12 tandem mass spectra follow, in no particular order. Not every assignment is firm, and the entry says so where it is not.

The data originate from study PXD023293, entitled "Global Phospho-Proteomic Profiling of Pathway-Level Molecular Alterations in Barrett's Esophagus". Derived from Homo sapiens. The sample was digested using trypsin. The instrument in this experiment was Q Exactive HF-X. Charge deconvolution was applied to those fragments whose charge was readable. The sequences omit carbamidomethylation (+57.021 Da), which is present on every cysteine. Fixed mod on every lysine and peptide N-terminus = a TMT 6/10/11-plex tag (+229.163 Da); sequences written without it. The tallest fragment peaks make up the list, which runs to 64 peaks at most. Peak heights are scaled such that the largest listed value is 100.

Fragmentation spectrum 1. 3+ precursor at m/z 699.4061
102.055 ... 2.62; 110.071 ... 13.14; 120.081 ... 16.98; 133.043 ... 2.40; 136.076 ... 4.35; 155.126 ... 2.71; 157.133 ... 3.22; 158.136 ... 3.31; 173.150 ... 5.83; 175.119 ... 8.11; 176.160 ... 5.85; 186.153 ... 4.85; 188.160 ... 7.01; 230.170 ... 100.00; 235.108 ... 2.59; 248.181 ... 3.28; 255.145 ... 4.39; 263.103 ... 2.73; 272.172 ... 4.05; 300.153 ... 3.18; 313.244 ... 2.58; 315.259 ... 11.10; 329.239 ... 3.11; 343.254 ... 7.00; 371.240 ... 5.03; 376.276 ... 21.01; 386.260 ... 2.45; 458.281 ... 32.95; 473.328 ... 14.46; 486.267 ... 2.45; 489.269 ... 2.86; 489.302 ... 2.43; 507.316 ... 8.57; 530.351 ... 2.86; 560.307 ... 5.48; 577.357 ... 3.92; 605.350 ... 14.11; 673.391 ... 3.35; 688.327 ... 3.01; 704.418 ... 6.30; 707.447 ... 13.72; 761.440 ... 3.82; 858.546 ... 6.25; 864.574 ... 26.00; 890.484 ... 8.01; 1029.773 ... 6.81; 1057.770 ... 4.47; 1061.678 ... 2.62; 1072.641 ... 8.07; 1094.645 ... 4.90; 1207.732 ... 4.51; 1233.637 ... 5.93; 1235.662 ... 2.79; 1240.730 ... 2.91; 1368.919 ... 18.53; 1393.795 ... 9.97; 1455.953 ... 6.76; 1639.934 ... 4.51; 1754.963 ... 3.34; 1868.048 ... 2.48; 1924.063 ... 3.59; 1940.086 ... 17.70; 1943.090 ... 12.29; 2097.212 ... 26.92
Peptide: IDFVGELNDKMK
Chance of being right: 99%
Theoretical neutral mass: 2095.1956 Da
Intensity explained: 48%
Residues whose order the peaks leave open: L7-D9
Fragment assignments: 230.170 whole tag; 458.281 b2; 864.574 y3; 376.276 y1; 120.081 Imm-F; 605.350 b3; 315.259 a1; 507.316 y2; 890.484 b6; 343.254 b1; 704.418 b4; 577.357 a3; 761.440 b5; 300.153 int GEL; 102.055 Imm-E; 489.302 y2-18

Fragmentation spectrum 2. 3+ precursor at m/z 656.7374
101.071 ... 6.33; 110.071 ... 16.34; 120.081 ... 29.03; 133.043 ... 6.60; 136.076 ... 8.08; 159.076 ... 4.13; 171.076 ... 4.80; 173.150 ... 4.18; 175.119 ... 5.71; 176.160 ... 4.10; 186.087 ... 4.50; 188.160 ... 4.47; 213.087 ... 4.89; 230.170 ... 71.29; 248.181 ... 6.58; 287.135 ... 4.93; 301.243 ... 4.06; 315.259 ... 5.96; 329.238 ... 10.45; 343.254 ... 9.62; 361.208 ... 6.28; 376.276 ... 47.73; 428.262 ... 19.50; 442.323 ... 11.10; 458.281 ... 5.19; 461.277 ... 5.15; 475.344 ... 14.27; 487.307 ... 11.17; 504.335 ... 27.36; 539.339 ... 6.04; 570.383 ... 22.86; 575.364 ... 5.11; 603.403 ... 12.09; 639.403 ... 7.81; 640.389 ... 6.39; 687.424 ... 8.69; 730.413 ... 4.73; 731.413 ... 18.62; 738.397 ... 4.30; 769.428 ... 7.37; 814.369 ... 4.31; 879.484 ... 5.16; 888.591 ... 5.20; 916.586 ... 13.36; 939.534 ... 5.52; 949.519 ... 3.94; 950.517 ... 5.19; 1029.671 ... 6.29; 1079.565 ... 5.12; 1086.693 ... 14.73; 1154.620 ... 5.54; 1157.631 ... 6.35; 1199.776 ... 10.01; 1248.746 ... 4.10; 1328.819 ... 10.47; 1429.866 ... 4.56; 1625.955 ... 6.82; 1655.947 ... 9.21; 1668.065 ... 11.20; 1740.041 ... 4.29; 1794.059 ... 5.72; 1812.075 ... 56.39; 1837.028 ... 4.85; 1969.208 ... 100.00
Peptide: LSKELGIETYK
Chance of being right: 99%
Theoretical neutral mass: 1967.1912 Da
Intensity explained: 32%
Taxon: Homo sapiens
Residues whose order the peaks leave open: S2-E4
Fragment assignments: 230.170 whole tag; 376.276 y1; 1086.693 b6; 916.586 b4; 1328.819 b8; 1199.776 b7; 343.254 b1; 687.424 int SKEL; 136.076 Imm-Y; 769.428 y4; 1625.955 y10; 640.389 y3; 1029.671 b5; 539.339 y2; 315.259 a1; 939.534 y6; 888.591 a4; 1429.866 b9

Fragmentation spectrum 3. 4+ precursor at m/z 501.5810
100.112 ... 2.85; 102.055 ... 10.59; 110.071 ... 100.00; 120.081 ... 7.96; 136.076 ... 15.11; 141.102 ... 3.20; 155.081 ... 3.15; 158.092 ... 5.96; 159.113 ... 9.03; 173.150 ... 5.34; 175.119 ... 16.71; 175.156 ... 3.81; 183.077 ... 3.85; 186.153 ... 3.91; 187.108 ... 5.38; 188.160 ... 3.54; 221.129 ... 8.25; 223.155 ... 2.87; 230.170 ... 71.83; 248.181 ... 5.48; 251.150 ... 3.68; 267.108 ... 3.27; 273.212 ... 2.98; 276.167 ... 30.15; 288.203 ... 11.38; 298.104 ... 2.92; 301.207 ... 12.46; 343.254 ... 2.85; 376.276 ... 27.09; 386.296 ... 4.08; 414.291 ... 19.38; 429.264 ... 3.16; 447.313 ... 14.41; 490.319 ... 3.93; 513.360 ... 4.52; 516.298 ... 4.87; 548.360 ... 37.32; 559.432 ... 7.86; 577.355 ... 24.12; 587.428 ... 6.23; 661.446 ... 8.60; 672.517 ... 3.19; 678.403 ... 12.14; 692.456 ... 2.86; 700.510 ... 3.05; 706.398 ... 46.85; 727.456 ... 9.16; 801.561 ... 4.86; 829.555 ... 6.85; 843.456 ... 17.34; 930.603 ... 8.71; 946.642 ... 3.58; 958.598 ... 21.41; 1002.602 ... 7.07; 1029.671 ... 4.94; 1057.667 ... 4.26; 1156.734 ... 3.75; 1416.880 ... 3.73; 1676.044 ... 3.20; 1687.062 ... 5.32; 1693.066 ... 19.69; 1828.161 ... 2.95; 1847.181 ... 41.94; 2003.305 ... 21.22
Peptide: KLEEVVNKK
Chance of being right: 90%
Theoretical neutral mass: 2002.2962 Da
Intensity explained: 27%
Taxon: Homo sapiens
Residues whose order the peaks leave open: N7-K8
Fragment assignments: 230.170 whole tag; 376.276 y1; 958.598 b4; 2003.305 parent; 102.055 Imm-E; 930.603 a4; 559.432 a1; 829.555 b3; 587.428 b1; 1029.671 a5; 801.561 a3; 1057.667 b5; 1156.734 b6; 1416.880 y8; 946.642 y4; 672.517 a2; 700.510 b2

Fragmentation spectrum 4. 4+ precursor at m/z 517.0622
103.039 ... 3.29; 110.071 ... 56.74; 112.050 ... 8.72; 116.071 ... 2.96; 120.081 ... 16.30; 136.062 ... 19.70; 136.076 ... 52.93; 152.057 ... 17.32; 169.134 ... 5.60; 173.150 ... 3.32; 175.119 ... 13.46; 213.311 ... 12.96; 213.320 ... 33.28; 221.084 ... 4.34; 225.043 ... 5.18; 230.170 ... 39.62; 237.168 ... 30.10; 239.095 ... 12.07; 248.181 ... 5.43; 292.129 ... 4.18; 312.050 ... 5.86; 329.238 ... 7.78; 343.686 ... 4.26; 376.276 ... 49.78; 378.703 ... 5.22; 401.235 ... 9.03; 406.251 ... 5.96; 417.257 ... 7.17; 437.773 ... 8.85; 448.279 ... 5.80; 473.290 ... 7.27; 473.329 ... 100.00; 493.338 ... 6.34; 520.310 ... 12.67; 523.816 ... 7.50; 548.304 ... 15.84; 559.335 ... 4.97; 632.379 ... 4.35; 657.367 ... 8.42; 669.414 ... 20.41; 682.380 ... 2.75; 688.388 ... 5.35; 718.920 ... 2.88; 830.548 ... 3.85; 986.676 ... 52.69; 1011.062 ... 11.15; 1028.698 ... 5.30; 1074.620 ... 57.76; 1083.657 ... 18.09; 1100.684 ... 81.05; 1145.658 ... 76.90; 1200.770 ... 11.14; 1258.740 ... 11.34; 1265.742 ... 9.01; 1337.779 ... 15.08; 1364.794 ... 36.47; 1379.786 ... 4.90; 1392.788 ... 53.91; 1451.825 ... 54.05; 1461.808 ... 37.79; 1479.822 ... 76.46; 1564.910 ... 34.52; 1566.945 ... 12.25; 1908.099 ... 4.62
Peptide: IKREDYESLPK
Chance of being right: 99%
Theoretical neutral mass: 2064.2188 Da
Intensity explained: 48%
Taxon: Homo sapiens
Residues whose order the peaks leave open: I1-D5
Fragment assignments: 473.329 y2; 1100.684 b5; 1479.822 b8; 1451.825 a8; 1392.788 b7; 136.076 Imm-Y; 376.276 y1; 230.170 whole tag; 1461.808 b8-18; 1364.794 a7; 237.168 y2^2; 1083.657 b5-17; 688.388 b7-17^2; 632.379 b6^2

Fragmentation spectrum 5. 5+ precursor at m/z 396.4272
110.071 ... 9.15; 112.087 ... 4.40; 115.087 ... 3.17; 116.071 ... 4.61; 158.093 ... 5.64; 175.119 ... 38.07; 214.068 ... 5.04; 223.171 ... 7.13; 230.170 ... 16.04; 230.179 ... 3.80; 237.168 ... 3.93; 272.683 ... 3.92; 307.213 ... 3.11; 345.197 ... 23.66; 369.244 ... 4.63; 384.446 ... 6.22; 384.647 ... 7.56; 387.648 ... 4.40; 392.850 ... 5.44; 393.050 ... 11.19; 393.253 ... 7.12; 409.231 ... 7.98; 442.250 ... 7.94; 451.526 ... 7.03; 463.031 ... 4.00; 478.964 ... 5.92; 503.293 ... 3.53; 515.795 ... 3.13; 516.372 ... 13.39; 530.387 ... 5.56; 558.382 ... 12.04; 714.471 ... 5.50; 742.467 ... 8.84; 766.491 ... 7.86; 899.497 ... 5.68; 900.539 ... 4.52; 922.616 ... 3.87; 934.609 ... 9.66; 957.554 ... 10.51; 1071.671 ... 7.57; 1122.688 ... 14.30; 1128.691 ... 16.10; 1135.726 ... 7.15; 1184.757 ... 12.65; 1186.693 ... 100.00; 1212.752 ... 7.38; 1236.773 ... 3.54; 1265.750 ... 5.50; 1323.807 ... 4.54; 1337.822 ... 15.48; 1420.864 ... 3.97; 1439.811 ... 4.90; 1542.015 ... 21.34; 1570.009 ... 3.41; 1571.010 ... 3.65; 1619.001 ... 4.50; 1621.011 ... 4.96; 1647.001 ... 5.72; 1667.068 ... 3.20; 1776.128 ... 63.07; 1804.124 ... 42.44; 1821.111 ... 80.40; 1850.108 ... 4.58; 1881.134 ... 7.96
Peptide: DPPSSHGHSNKK
Chance of being right: 90%
Theoretical neutral mass: 1977.1001 Da
Intensity explained: 13%
Taxon: Homo sapiens
Residues whose order the peaks leave open: S9-K12
Fragment assignments: 345.197 b1; 1128.691 y6; 230.170 whole tag; 934.609 y4; 110.071 Imm-H; 442.250 b2; 1071.671 y5; 1265.750 y7; 1439.811 y9

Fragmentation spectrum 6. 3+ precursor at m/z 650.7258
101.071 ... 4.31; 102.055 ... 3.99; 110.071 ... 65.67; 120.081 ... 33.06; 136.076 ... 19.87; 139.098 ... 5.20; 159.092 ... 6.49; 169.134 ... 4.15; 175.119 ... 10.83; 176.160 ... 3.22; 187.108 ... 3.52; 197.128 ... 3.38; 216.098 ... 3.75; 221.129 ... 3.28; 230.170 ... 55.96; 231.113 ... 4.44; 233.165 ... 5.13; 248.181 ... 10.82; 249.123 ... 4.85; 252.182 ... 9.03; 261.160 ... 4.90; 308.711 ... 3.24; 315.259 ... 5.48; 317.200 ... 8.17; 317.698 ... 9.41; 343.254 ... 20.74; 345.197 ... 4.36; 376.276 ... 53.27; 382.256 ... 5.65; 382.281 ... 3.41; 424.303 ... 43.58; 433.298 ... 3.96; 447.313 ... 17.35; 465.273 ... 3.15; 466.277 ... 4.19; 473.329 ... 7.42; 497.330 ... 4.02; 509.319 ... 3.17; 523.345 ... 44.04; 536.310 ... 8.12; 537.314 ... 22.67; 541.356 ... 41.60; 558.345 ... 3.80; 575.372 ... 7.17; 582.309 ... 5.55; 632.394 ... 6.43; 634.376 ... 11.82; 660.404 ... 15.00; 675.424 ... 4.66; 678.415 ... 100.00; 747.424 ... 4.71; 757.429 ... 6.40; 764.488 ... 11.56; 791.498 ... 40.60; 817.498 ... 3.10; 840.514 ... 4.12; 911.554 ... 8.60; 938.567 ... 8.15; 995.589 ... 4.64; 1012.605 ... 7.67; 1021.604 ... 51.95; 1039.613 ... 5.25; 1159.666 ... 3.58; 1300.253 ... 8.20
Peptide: IPTHLFTFIQFK
Chance of being right: 99%
Theoretical neutral mass: 1949.1544 Da
Intensity explained: 68%
Taxon: Homo sapiens
Residues whose order the peaks leave open: P2-T3, I9-Q10
Fragment assignments: 678.415 b4; 110.071 Imm-H; 230.170 whole tag; 376.276 y1; 1021.604 b7-18; 523.345 y2; 541.356 b3; 791.498 b5; 120.081 Imm-F; 343.254 b1; 660.404 b4-18; 634.376 y3-17; 764.488 y4; 911.554 y5; 938.567 b6; 1012.605 y6; 315.259 a1; 1039.613 b7; 233.165 int LF-28; 261.160 int LF; 249.123 int FT; 747.424 y10-17^2; 231.113 int FT-18; 101.071 Imm-Q; 1159.666 y7; 221.129 int FT-28

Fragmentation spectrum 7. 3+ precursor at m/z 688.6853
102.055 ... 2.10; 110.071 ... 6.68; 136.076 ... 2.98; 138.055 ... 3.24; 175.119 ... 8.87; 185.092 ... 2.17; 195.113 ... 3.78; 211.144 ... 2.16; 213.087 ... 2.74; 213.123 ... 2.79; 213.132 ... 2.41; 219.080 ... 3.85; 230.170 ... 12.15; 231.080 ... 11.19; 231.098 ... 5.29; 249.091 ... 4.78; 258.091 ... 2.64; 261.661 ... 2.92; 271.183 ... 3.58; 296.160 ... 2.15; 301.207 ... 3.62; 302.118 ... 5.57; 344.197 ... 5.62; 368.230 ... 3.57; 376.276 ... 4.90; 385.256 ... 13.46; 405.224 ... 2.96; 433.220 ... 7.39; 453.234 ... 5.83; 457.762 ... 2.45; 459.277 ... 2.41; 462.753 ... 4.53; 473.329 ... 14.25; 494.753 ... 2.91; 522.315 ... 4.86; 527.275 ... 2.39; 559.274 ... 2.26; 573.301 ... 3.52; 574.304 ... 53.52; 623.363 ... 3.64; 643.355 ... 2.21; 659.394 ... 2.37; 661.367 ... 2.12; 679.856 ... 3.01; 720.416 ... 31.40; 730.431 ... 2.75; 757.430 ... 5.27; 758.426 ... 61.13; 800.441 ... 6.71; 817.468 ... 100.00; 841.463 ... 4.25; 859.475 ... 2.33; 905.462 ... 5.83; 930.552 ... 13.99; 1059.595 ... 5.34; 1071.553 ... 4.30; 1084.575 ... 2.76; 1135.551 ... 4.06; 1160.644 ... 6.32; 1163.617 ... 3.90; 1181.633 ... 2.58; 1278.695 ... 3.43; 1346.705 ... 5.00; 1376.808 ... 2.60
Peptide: SQELQNMVEQISLCR
Chance of being right: 90%
Theoretical neutral mass: 2063.0343 Da
Intensity explained: 18%
Taxon: Homo sapiens
Residues whose order the peaks leave open: S1-E3, L4-N6, M7-V8, E9-C14
Fragment assignments: 574.304 b3; 230.170 whole tag; 175.119 y1; 905.462 y7; 453.234 y7^2; 1135.551 y9; 559.274 y9-18^2; 102.055 Imm-E

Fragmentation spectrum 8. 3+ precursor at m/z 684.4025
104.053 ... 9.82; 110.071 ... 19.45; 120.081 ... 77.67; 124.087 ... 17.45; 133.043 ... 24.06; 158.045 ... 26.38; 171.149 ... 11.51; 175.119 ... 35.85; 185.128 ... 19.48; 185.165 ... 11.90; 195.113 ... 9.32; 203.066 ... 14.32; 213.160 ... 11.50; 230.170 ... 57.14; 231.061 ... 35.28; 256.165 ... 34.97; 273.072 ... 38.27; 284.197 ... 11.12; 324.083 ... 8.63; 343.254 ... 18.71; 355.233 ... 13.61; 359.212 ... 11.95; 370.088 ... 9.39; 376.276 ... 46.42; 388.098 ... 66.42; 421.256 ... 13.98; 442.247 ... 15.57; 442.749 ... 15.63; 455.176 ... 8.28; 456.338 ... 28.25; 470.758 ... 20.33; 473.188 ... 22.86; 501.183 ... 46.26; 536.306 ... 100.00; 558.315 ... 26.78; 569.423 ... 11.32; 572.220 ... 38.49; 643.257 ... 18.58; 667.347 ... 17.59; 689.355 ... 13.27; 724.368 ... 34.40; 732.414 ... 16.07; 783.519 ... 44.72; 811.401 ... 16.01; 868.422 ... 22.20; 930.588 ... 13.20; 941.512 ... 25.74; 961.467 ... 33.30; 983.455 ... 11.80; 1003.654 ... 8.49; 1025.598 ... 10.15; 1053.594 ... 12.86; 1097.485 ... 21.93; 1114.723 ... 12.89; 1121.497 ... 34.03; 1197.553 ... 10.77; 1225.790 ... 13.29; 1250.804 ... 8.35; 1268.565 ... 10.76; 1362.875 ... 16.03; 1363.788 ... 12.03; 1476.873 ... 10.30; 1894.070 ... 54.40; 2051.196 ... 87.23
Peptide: EIYELEKLWTLR
Chance of being right: 60%
Alternative assignments: another sequence or form [40%]
Fragment assignments: 2051.196 parent; 230.170 whole tag; 175.119 y1; 1363.788 b7; 359.212 b1; 1476.873 b8

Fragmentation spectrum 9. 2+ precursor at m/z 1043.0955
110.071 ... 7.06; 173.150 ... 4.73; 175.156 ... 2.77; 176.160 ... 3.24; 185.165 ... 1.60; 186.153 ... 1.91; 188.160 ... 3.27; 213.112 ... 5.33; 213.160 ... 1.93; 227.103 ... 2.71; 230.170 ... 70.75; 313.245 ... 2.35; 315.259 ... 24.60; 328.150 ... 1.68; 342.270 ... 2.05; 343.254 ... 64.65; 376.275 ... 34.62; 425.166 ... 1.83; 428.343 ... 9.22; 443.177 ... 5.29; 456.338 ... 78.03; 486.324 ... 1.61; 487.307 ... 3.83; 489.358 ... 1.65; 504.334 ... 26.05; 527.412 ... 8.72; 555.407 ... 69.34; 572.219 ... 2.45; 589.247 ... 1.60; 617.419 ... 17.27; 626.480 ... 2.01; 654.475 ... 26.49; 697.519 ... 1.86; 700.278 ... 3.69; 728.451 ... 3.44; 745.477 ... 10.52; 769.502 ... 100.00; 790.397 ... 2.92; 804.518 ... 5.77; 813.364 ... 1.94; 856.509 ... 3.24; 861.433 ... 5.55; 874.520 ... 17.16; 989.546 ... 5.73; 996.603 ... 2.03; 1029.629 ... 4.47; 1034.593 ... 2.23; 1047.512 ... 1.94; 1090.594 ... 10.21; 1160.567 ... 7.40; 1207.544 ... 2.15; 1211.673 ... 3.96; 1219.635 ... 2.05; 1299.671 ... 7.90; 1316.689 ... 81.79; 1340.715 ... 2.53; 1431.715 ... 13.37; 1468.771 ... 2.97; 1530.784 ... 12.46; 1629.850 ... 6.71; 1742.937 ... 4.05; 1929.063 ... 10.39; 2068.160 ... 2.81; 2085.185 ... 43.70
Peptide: LLVVDPETDEQLQK
Chance of being right: 99%
Theoretical neutral mass: 2084.1771 Da
Intensity explained: 90%
Taxon: Homo sapiens
Residues whose order the peaks leave open: none
Fragment assignments: 769.502 b5; 1316.689 y9; 456.338 b2; 230.170 whole tag; 555.407 b3; 343.254 b1; 2085.185 parent; 376.275 y1; 654.475 b4; 504.334 y2; 315.259 a1; 617.419 y3; 874.520 y5; 1431.715 y10; 1530.784 y11; 745.477 y4; 1090.594 y7; 428.343 a2; 527.412 a3; 1299.671 y9-17; 1629.850 y12; 989.546 y6; 443.177 int DPET; 1742.937 y13; 1211.673 b9; 487.307 y2-17; 700.278 int PETDEQ; 728.451 y4-17; 856.509 y5-18; 1468.771 b11; 227.103 int PE; 1340.715 b10; 572.219 int PETDE; 1219.635 y8; 626.480 a4; 213.160 int LV; 328.150 int PET; 486.324 y2-18; 185.165 int LV-28

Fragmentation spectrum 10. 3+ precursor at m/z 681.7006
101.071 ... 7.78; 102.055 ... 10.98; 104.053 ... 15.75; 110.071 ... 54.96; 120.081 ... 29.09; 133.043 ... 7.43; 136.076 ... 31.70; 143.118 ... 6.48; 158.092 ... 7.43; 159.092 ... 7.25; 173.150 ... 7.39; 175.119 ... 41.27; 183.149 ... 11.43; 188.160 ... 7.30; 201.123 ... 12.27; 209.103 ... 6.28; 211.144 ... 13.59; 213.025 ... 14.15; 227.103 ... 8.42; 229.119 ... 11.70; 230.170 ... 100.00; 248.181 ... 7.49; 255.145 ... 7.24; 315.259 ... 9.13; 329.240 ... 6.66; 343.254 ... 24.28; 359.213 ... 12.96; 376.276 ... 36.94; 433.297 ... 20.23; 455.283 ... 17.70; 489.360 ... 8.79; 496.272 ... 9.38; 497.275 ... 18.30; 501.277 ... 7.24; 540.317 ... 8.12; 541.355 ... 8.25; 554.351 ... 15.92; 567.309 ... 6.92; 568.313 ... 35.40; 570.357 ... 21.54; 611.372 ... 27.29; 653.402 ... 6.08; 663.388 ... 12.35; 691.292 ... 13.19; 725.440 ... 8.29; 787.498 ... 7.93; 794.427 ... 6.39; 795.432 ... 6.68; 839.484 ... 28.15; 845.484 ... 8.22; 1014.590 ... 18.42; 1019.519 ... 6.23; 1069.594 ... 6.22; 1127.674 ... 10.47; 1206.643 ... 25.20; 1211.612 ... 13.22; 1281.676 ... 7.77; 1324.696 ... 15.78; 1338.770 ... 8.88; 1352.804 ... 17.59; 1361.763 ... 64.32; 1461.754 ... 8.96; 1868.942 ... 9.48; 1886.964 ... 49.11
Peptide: CGEDYKLHFIFR
Chance of being right: 90%
Theoretical neutral mass: 2042.0813 Da
Intensity explained: 33%
Residues whose order the peaks leave open: C1-D4, Y5-K6, F9-F11
Fragment assignments: 230.170 whole tag; 110.071 Imm-H; 175.119 y1; 136.076 Imm-Y; 120.081 Imm-F; 1352.804 y8; 1324.696 b7; 1211.612 b6; 691.292 b4; 102.055 Imm-E; 1461.754 b8; 158.092 y1-17; 133.043 Imm-C(cam)

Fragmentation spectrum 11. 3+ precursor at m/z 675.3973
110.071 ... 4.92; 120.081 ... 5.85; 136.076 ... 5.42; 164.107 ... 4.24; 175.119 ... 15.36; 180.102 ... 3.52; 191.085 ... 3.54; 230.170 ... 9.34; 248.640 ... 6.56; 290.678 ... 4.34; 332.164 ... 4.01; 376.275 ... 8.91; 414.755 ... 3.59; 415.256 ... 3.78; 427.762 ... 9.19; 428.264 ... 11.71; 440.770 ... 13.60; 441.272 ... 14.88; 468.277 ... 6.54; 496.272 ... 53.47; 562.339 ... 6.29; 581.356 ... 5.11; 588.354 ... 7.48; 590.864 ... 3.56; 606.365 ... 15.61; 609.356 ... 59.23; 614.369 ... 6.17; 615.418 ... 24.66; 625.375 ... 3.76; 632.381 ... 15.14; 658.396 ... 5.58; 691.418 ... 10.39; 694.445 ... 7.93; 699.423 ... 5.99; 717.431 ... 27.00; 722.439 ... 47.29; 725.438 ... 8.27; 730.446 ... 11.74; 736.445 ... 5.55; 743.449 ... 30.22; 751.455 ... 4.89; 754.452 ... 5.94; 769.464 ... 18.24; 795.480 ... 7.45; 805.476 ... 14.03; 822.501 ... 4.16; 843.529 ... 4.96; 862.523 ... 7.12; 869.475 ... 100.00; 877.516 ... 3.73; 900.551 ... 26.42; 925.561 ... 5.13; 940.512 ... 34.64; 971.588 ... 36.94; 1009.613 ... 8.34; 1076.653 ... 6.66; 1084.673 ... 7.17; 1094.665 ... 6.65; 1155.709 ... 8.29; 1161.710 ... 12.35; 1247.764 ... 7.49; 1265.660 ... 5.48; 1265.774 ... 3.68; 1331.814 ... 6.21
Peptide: EHLLM[Oxidation]ALAGIDTLLIR
Chance of being right: 99%
Theoretical neutral mass: 2023.1703 Da
Intensity explained: 58%
Taxon: Homo sapiens
Residues whose order the peaks leave open: E1-H2, T12-I15
Fragment assignments: 869.475 b5; 609.356 b3; 496.272 b2; 722.439 b4; 971.588 y9; 940.512 b6; 900.551 y8; 615.418 y5; 175.119 y1; 805.476 b5-64; 730.446 y6; 230.170 whole tag; 1155.709 y11; 694.445 a4; 1084.673 y10; 248.640 b2^2; 468.277 a2; 581.356 a3; 843.529 y7; 110.071 Imm-H; 332.164 int LM[Oxidation]A

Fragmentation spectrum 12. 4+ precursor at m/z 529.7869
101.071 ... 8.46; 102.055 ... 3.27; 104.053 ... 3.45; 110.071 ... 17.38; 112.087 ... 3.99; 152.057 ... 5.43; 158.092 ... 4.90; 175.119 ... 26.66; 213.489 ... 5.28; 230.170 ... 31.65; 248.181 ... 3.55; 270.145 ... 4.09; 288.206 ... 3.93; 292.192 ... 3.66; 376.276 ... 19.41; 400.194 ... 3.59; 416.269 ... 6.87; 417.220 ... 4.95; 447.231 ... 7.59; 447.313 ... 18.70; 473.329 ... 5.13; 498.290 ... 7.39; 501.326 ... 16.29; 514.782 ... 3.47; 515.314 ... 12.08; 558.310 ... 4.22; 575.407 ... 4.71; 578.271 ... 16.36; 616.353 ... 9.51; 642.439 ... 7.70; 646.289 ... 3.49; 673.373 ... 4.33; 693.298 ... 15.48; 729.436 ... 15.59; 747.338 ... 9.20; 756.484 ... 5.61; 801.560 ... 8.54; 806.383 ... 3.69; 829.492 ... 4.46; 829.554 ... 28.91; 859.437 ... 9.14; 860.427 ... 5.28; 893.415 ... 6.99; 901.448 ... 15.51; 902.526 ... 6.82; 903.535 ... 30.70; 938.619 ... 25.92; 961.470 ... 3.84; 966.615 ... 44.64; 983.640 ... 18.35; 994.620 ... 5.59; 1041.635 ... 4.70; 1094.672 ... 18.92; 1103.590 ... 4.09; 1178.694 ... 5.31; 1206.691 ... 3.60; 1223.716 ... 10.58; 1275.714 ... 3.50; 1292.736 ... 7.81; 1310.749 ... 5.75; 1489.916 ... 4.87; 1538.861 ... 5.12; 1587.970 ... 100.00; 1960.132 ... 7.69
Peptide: IKEHQESLDMNSAR
Chance of being right: 99%
Theoretical neutral mass: 2115.1148 Da
Intensity explained: 43%
Taxon: Homo sapiens
Residues whose order the peaks leave open: I1-E3, N11-A13
Fragment assignments: 966.615 b4; 230.170 whole tag; 829.554 b3; 175.119 y1; 938.619 a4; 1094.672 b5; 110.071 Imm-H; 578.271 y5; 693.298 y6; 1223.716 b6; 801.560 a3; 101.071 Imm-Q; 1292.736 b7-18; 447.231 y4; 893.415 y8; 1310.749 b7; 1538.861 b9; 158.092 y1-17; 112.087 Imm-R-17; 806.383 y7; 1206.691 b6-17; 104.053 Imm-M; 102.055 Imm-E